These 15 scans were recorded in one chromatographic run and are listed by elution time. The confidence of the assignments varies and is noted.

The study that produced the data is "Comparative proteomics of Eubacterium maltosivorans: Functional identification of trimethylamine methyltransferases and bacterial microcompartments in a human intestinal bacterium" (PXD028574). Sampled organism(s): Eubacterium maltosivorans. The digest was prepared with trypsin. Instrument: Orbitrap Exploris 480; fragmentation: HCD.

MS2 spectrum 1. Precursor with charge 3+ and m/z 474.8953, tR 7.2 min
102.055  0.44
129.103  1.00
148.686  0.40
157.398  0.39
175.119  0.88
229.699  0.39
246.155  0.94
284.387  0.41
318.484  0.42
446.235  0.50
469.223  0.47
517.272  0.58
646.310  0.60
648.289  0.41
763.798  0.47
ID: KMKEMEEAAEAR
Chance of being right: 90%
Theoretical neutral mass: 1421.6643 Da | Source protein: Chaperone protein ClpB (clpB, A0A4P9C3N4) | Position in protein: 517-528 | Taxon: Eubacterium maltosivorans | Order taken from the database: K1-E6, E7-A8, A9-E10
Matched peaks: 175.119 [y1]; 246.155 [y2]; 446.235 [y4]; 646.310 [y6]; 469.223 [parent-NH3+++]; 102.055 [immonium E]

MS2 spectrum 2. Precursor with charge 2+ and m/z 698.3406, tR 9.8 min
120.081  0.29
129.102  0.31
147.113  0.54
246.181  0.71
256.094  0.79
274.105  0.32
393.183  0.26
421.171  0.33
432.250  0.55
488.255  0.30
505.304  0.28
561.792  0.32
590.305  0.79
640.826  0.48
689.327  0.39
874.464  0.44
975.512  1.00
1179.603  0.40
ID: DTGFTDQAKGEVK
Chance of being right: 99%
Theoretical neutral mass: 1394.6678 Da | Source protein: CsbD family protein (CPZ25_002860, A0A4P9C4G3) | Position in protein: 4-16 | Taxon: Eubacterium maltosivorans | Order taken from the database: D6-K9, G10-E11
Matched peaks: 147.113 [y1]; 246.181 [y2]; 432.250 [y4]; 874.464 [y8]; 975.512 [y9]; 488.255 [y9++]; 561.792 [y10++]; 1179.603 [y11]; 590.305 [y11++]; 640.826 [y12++]; 274.105 [b3]; 421.171 [b4]; 129.102 [y1-H2O]; 256.094 [b3-H2O]; 689.327 [parent-H2O++]; 120.081 [immonium F]

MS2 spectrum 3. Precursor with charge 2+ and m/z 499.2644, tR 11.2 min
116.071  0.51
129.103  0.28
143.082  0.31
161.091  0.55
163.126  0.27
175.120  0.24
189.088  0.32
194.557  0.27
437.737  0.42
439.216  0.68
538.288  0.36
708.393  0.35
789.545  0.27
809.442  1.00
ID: STTGLVYEK
Chance of being right: 99%
Theoretical neutral mass: 996.5128 Da | Source protein: Type I-B CRISPR-associated protein Cas8b/Csh1 (CPZ25_013985, A0A4P9CAB0) | Position in protein: 333-341 | Taxon: Eubacterium maltosivorans | Order taken from the database: S1-T2, G4-L5, Y7-K9
Matched peaks: 439.216 [y3]; 538.288 [y4]; 708.393 [y6]; 809.442 [y7]; 189.088 [b2]; 129.103 [y1-H2O]; 161.091 [a2]

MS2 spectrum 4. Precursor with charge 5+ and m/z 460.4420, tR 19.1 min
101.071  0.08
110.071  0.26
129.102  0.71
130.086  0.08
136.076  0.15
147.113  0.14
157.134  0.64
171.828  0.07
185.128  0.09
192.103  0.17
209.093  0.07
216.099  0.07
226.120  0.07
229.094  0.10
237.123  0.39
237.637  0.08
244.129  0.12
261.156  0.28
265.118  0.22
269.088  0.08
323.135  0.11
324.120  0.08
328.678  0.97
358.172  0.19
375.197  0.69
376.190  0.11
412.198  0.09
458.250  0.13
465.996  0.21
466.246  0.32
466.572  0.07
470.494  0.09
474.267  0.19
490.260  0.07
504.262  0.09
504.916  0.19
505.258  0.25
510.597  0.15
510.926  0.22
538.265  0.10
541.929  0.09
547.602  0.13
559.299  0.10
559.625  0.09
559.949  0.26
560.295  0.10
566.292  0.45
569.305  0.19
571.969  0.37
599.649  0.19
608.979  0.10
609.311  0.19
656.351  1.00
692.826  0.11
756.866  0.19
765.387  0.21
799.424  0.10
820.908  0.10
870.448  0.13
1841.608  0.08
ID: AIKELDEAHILPHGGDQVNNK
Chance of being right: 90%
Theoretical neutral mass: 2297.1764 Da | Source protein: Glutamate decarboxylase (CPZ25_017700, A0A4P9CDW7) | Position in protein: 445-465 | Taxon: Eubacterium maltosivorans | Order taken from the database: A1-I2, K3-E7, A8-H9, I10-D16
Matched peaks: 147.113 [y1]; 261.156 [y2]; 375.197 [y3]; 474.267 [y4]; 237.637 [y4++]; 185.128 [b2]; 799.424 [b7]; 504.262 [b9++]; 566.292 [b16+++]; 608.979 [b17+++]; 129.102 [y1-H2O]; 130.086 [y1-NH3]; 244.129 [y2-NH3]; 358.172 [y3-NH3]; 157.134 [a2]; 101.071 [immonium Q]; 110.071 [immonium H]; 609.311 [b17+++ iso1]

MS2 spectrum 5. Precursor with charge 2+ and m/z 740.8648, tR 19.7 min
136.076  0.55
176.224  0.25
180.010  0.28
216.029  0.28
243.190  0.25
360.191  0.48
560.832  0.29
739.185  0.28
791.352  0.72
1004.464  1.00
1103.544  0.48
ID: ITYVNVDTGDVER
Chance of being right: 90%
Theoretical neutral mass: 1479.7205 Da | Source protein: NADH-quinone oxidoreductase subunit NuoF (CPZ25_006595, A0A4P9C6A1) | Position in protein: 64-76 | Taxon: Eubacterium maltosivorans | Order taken from the database: I1-Y3, N5-V6, D7-R13
Matched peaks: 791.352 [y7]; 1004.464 [y9]; 1103.544 [y10]; 360.191 [b3-H2O]; 136.076 [immonium Y]

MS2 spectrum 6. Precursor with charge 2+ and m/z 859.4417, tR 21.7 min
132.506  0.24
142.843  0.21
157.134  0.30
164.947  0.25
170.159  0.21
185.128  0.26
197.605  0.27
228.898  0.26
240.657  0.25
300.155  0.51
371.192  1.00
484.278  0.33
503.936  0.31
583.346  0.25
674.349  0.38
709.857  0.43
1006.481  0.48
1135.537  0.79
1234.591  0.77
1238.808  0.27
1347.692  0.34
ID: ALDALVEDYNQKNPK
Chance of being right: 90%
Theoretical neutral mass: 1716.8683 Da | Source protein: Glutamate decarboxylase (CPZ25_017700, A0A4P9CDW7) | Position in protein: 225-239 | Taxon: Eubacterium maltosivorans | Order taken from the database: A1-L2, E7-K15
Matched peaks: 1135.537 [y9]; 1347.692 [y11]; 674.349 [y11++]; 185.128 [b2]; 300.155 [b3]; 371.192 [b4]; 484.278 [b5]; 583.346 [b6]; 157.134 [a2]

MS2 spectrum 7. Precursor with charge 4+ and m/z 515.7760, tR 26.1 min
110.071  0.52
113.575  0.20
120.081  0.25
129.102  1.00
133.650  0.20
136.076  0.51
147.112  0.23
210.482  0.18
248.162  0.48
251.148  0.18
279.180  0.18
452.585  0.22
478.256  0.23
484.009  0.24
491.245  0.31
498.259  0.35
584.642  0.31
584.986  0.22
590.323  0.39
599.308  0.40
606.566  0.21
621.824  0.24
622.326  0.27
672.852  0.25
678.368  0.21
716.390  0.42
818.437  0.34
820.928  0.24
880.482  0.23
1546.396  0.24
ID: AGYKDGILHLEFPKNETK
Chance of being right: 99%
Theoretical neutral mass: 2059.0738 Da | Source protein: Hsp20/alpha crystallin family protein (CPZ25_011040, A0A4P9CAI0) | Position in protein: 112-129 | Taxon: Eubacterium maltosivorans | Order taken from the database: A1-Y3, D5-I7, L10-E11, P13-K14, N15-E16
Matched peaks: 147.112 [y1]; 248.162 [y2]; 491.245 [y4]; 716.390 [y6]; 621.824 [y10++]; 678.368 [y11++]; 452.585 [y11+++]; 820.928 [y14++]; 590.323 [y15+++]; 818.437 [b8]; 478.256 [b9++]; 599.308 [b11++]; 672.852 [b12++]; 129.102 [y1-H2O]; 251.148 [int(LH)]; 110.071 [immonium H]; 120.081 [immonium F]; 136.076 [immonium Y]; 622.326 [y10++ iso1]

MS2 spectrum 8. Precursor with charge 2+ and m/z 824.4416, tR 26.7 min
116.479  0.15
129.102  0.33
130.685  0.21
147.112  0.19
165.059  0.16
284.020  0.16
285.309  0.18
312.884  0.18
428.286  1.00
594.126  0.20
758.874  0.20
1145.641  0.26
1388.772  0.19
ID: MQDKYLNEVVPALK
Chance of being right: 90%
Theoretical neutral mass: 1646.8702 Da | Source protein: Large ribosomal subunit protein uL5 (rplE, A0A4P9C8B4) | Position in protein: 4-17 | Taxon: Eubacterium maltosivorans | Order taken from the database: M1-Q2, D3-K4, Y5-V10, P11-L13
Matched peaks: 147.112 [y1]; 428.286 [y4]; 1145.641 [y10]; 1388.772 [y12]; 129.102 [y1-H2O]

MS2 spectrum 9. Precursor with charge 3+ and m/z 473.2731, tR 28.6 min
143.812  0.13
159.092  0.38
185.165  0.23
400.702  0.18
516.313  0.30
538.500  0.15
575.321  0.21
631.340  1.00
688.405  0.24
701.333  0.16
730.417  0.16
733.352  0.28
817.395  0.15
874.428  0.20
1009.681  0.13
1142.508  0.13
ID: KAIDFLVDAAQVK
Chance of being right: 90%
Theoretical neutral mass: 1416.7977 Da | Source protein: Trigger factor (tig, A0A4P9CCH0) | Position in protein: 416-428 | Taxon: Eubacterium maltosivorans | Order taken from the database: K1-F5, A9-K13
Matched peaks: 516.313 [y5]; 631.340 [y6]; 730.417 [y7]; 575.321 [b5]; 688.405 [b6]

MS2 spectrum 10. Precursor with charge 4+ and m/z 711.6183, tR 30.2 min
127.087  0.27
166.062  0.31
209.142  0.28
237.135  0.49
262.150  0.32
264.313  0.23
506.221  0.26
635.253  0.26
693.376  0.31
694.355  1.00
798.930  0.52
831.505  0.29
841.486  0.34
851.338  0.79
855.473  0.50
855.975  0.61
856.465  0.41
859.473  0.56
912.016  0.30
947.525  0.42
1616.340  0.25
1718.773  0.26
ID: VWVNKGEILTGRENILAVSEEEDSR
Chance of being right: 90%
Theoretical neutral mass: 2842.4461 Da | Source protein: Small ribosomal subunit protein uS3 (rpsC, A0A4P9C8C9) | Position in protein: 200-224 | Taxon: Eubacterium maltosivorans | Order taken from the database: V1-N14, S19-E20, E22-D23, S24-R25
Matched peaks: 262.150 [y2]; 506.221 [y4]; 635.253 [y5]; 851.338 [y7]; 798.930 [b14++]; 855.473 [b15++]; 912.016 [b16++]; 947.525 [b17++]; 855.975 [b15++ iso1]

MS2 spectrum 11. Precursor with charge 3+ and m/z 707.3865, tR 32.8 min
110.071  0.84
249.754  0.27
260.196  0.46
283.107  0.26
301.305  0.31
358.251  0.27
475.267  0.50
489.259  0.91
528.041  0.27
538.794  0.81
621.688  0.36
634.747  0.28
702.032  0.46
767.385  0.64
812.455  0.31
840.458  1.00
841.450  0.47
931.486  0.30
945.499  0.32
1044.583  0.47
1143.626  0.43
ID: ELDRALAAHVVENDLVDLK
Chance of being right: 90%
Theoretical neutral mass: 2119.1273 Da | Source protein: Butyryl-CoA:acetate CoA-transferase (CPZ25_020360, A0A4P9CD14) | Position in protein: 38-56 | Taxon: Eubacterium maltosivorans | Order taken from the database: E1-A8, E12-D14, L15-D17, L18-K19
Matched peaks: 260.196 [y2]; 945.499 [y8]; 1143.626 [y10]; 840.458 [b8]; 489.259 [b9++]; 538.794 [b10++]; 767.385 [b14++]; 110.071 [immonium H]

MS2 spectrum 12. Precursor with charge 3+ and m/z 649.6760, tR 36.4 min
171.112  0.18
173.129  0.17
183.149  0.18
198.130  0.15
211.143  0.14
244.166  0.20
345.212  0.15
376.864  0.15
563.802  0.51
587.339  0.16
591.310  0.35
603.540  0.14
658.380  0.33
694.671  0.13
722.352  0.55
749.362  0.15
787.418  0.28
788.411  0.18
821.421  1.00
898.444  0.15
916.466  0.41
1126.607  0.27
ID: KGEYIMVPLEEALETPK
Chance of being right: 99%
Theoretical neutral mass: 1946.0071 Da | Source protein: ATP-dependent 6-phosphofructokinase (pfkA, A0A4P9C8Y5) | Position in protein: 287-303 | Taxon: Eubacterium maltosivorans | Order taken from the database: K1-I5, P8-L9, L13-E14, P16-K17
Matched peaks: 244.166 [y2]; 345.212 [y3]; 587.339 [y5]; 658.380 [y6]; 787.418 [y7]; 916.466 [y8]; 1126.607 [y10]; 563.802 [y10++]; 591.310 [b5]; 722.352 [b6]; 821.421 [b7]; 898.444 [y8-H2O]; 183.149 [int(PL-CO)]; 211.143 [int(PL)]

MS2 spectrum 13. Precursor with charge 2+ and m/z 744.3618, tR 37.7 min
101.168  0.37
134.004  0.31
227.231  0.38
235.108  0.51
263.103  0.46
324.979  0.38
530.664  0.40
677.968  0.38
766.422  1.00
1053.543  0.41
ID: DFATDTAPFLFSR
Chance of being right: 90%
Theoretical neutral mass: 1486.7092 Da | Source protein: Uroporphyrinogen decarboxylase (URO-D) domain-containing protein (CPZ25_017860, A0A4P9CBX7) | Position in protein: 68-80 | Taxon: Eubacterium maltosivorans | Order taken from the database: D1-F2, A3-T4, D5-A7, P8-R13
Matched peaks: 766.422 [y6]; 1053.543 [y9]; 263.103 [b2]; 235.108 [a2]

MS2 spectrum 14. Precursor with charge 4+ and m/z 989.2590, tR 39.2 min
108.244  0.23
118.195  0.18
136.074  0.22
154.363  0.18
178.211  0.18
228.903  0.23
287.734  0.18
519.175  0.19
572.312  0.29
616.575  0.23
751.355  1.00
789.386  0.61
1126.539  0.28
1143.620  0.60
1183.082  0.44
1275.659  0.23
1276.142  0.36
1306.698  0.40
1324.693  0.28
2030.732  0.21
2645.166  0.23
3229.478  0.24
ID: KVDYLIVNHMEPDHSSSIADLLAVYPDMQIIGNKK
Chance of being right: 60%
Matched peaks: 1143.620 [y10]; 572.312 [y10++]; 1306.698 [y11]; 1126.539 [b20++]; 751.355 [b20+++]; 1183.082 [b21++]; 1324.693 [b24++]; 136.074 [immonium Y]

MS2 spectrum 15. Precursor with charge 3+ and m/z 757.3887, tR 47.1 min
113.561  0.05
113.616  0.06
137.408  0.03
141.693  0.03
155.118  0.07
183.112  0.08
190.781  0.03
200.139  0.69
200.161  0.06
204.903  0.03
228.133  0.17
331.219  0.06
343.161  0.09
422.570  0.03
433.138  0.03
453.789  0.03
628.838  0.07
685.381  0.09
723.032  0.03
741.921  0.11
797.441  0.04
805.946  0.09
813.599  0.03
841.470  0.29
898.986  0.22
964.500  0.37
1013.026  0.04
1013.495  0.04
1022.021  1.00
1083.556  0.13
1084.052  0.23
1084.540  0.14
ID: NIDMDAQLIAENIAGQLERR
Chance of being right: 90%
Theoretical neutral mass: 2269.1485 Da | Source protein: Small ribosomal subunit protein uS3 (rpsC, A0A4P9C8C9) | Position in protein: 108-127 | Taxon: Eubacterium maltosivorans | Order taken from the database: N1-I2, A10-E18
Matched peaks: 331.219 [y2]; 628.838 [y11++]; 685.381 [y12++]; 741.921 [y13++]; 805.946 [y14++]; 841.470 [y15++]; 898.986 [y16++]; 964.500 [y17++]; 1022.021 [y18++]; 228.133 [b2]; 343.161 [b3]; 797.441 [y14-NH3++]; 1013.026 [y18-H2O++]; 1013.495 [y18-NH3++]; 200.139 [a2]; 433.138 [int(DMDA)]